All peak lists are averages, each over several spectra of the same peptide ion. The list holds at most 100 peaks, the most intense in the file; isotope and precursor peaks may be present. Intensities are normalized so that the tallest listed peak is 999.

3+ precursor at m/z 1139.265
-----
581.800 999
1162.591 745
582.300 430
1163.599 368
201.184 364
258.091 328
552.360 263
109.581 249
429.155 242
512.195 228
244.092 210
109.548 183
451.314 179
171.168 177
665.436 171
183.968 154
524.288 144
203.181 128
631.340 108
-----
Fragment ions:
451.314  y1 +K(itraq8)
552.360  y2 +T
665.436  y3 +I
524.288  b6++
1162.591  b7 +D
581.800  b7++
631.340  b8++ +V
244.092  DQ internal
258.091  PC(cam) internal
429.155  PC(cam)GN internal
582.300  b7++ isotope
1163.599  b7 isotope
ID: (itraq8)-RQETVEDVPC(cam)GNTVAMVGLDQFITK(itraq8) [good, 90%]
Chemical formula: C133[13C]14H243N39[15N]2O47S2 | Calculated monoisotopic mass: 3414.7737 Da | Cleavages seen: 6 of 24 | Source protein: Elongation factor 2 (LOS1, Q9ASR1) | Position in protein: 439-463 | Species: Arabidopsis thaliana | Order not fixed by the main ion series: R1-E6, P9-F22

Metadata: In terms of species, the sample is from Arabidopsis thaliana. Tandem mass spectra were obtained by HCD.